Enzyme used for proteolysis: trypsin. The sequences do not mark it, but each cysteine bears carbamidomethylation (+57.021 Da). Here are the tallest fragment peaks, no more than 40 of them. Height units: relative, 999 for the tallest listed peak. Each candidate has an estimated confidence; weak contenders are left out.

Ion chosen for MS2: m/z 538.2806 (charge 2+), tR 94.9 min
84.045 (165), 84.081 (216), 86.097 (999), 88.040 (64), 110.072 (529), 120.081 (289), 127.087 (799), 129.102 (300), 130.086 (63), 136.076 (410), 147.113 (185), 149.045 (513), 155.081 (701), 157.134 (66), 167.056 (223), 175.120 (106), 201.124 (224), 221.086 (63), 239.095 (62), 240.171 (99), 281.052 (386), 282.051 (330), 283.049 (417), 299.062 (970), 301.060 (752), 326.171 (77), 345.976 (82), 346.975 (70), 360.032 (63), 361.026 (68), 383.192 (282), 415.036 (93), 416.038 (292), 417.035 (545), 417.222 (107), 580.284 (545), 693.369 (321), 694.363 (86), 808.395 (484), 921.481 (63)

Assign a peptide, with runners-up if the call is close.
GPLDIYQNR (confidence 99%)

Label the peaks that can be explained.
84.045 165 immonium Q-NH3
84.081 216 ?
86.097 999 immonium L/I
88.040 64 immonium D
110.072 529 ?
120.081 289 ?
127.087 799 a2
129.102 300 ?
130.086 63 ?
136.076 410 immonium Y
147.113 185 ?
149.045 513 ?
155.081 701 b2
157.134 66 ?
167.056 223 ?
175.120 106 y1
201.124 224 ?
221.086 63 ?
239.095 62 ?
240.171 99 a3
281.052 386 ?
282.051 330 ?
283.049 417 ?
299.062 970 ?
301.060 752 ?
326.171 77 internal-PLD
345.976 82 ?
346.975 70 ?
360.032 63 ?
361.026 68 ?
383.192 282 b4
415.036 93 ?
416.038 292 ?
417.035 545 ?
417.222 107 y3
580.284 545 y4
693.369 321 y5
694.363 86 ?
808.395 484 y6
921.481 63 y7

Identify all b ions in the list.
b2 and b4.

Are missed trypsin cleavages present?
None were missed.

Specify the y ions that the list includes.
y1, y3, y4, y5, y6 and y7.